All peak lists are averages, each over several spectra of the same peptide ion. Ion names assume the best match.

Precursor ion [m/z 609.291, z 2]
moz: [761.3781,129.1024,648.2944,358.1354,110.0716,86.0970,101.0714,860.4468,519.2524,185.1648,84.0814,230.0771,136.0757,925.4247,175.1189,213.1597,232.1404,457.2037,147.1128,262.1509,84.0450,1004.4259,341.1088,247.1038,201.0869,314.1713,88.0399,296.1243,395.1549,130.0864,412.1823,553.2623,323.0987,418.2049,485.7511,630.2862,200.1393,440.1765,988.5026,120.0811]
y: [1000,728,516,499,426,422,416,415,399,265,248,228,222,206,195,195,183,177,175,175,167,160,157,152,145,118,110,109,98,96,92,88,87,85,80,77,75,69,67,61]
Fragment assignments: y7 (761.3781) | y6 (648.2944) | b3 (358.1354) | imm. L/I (86.0970) | imm. Q (101.0714) | y8 (860.4468) | y5 (519.2524) | internal VI-CO (185.1648) | b2 (230.0771) | y1 (175.1189) | internal VI (213.1597) | b4 (457.2037) | y2 (262.1509) | imm. E-H2O (84.0450) | b3-NH3 (341.1088) | internal AE (201.0869) | a1 (88.0399) | b5-NH3 (553.2623) | y9-H2O++ (485.7511) | y6-H2O (630.2862) | b4-NH3 (440.1765) | y9 (988.5026)
ID: DNQVIEGAESR
Assignment confidence: 99%
Mods: none
Molecular formula: C48H80N16O21
Protein match: 2,3,4,5-tetrahydropyridine-2,6-dicarboxylate N-succinyltransferase (dapD, P0A9D8)
Residues: 71-81
Species: Escherichia coli
Order not shown by the fragments: D1-N2, G7-E9

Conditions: The sample is from Escherichia coli. Frag. method: HCD.